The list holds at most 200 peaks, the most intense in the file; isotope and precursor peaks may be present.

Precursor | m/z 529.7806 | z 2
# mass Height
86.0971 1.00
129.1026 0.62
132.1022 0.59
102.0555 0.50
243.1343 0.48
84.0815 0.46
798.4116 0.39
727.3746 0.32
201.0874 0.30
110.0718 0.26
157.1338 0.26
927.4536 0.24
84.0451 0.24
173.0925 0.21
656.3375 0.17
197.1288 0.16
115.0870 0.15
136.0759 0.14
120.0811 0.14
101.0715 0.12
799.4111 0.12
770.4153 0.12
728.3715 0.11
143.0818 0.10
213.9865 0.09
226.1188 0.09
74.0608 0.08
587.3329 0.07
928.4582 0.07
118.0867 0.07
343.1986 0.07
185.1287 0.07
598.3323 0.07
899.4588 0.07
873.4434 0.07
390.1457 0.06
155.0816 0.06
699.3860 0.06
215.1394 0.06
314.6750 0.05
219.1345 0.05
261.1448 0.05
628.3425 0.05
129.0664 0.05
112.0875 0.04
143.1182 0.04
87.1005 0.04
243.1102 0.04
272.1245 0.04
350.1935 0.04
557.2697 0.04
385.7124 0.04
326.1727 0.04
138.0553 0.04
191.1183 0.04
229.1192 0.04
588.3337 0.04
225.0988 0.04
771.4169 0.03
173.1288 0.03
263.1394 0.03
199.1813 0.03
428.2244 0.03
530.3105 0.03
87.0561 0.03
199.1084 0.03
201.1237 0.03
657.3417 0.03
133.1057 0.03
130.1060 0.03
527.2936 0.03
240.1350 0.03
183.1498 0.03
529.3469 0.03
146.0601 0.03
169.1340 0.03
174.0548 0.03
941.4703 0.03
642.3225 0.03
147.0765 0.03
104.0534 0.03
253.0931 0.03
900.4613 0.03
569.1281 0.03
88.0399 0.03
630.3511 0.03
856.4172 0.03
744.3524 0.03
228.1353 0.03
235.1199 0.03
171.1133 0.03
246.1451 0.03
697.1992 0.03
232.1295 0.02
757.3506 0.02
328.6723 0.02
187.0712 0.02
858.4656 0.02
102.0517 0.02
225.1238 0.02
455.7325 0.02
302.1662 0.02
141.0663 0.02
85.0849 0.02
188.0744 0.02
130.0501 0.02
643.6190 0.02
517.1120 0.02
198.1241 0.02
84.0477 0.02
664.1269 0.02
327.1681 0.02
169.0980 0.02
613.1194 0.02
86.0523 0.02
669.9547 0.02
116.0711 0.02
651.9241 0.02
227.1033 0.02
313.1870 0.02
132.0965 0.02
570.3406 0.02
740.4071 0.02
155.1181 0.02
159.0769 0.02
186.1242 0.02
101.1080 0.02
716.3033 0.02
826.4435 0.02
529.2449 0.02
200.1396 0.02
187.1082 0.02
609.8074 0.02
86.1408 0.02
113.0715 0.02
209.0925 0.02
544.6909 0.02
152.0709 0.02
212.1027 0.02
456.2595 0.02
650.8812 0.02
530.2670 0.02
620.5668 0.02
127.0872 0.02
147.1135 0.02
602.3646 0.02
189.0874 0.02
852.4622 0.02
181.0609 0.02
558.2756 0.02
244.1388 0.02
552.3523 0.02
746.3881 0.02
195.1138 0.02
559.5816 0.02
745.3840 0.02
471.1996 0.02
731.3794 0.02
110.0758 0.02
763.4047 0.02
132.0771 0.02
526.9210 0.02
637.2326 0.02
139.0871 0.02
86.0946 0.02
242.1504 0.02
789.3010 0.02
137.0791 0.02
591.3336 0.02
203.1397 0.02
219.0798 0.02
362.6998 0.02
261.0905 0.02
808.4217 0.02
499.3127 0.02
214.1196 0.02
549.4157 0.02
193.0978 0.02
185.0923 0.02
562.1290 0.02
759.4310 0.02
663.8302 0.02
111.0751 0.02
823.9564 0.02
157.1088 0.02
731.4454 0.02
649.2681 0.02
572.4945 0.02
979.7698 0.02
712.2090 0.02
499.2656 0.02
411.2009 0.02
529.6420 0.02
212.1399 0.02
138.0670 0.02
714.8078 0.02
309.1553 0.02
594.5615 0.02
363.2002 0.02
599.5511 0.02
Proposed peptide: AEAREVAAEL
Est. probability: 99%
PTMs: none
Calculated monoisotopic mass: 1057.5404 Da
Precursor mass error: +5.9 ppm
Bonds covered: 8 of 9
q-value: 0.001
Protein: Valine--tRNA ligase, mitochondrial (VARS2, Q5ST30)
Organism: Homo sapiens
Measured neutral mass: 1057.547 Da
Fragment matches: 132.1022 (y1+), 261.1448 (y2+), 858.4656 (y8+), 201.0874 (b2+), 272.1245 (b3+), 428.2244 (b4+), 557.2697 (b5+), 656.3375 (b6+), 328.6723 (b6++), 727.3746 (b7+), 798.4116 (b8+), 927.4536 (b9+), 243.1343 (y2-H2O+), 411.2009 (b4-NH3+), 173.0925 (a2+), 628.3425 (a6+), 770.4153 (a8+), 899.4588 (a9+), 115.0870 (AA-CO internal), 143.0818 (AA internal), 143.1182 (VA-CO internal), 171.1133 (VA internal), 201.1237 (EV-CO internal), 229.1192 (EV internal), 242.1504 (VAA internal), 456.2595 (AREV internal), 84.0451 (E-H2O immonium), 86.0971 (L/I immonium), 102.0555 (E immonium), 112.0875 (R-NH3 immonium), 87.1005 (L/I immonium M+1), 133.1057 (y1+ M+1), 244.1388 (y2-H2O+ M+1), 558.2756 (b5+ M+1), 657.3417 (b6+ M+1), 728.3715 (b7+ M+1), 771.4169 (a8+ M+1), 799.4111 (b8+ M+1), 900.4613 (a9+ M+1), 928.4582 (b9+ M+1)

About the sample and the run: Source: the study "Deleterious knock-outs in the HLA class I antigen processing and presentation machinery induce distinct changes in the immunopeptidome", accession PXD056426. Sample organism: Homo sapiens. Experimental condition: strain: HAP1; material: cultured cells; extract: HLA class I immunopeptides (W6/32 immunoprecipitation). Note that the peptides were measured with no protease digestion. Instrument: Q Exactive HF; fragmentation: HCD.